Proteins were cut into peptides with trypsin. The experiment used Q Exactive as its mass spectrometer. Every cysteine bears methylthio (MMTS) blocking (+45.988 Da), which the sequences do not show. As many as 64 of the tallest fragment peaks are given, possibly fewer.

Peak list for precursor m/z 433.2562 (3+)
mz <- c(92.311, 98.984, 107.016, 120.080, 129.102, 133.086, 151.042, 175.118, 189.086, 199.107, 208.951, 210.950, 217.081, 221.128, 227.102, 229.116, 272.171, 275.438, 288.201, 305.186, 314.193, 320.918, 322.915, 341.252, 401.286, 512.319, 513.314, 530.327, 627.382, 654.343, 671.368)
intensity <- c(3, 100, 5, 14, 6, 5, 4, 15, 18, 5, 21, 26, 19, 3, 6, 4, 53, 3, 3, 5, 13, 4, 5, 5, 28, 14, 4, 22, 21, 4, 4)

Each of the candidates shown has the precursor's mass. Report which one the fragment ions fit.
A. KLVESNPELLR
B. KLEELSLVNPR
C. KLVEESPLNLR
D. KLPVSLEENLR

Answer: A, KLVESNPELLR.

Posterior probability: 90%
Identified fragments: y3 401.286, y4 530.327, y5 627.382, y1 175.118, y4-18 512.319, y5^2 314.193, y5-18^2 305.186, b3 341.252, b6 671.368, b6-17 654.343, y2 288.201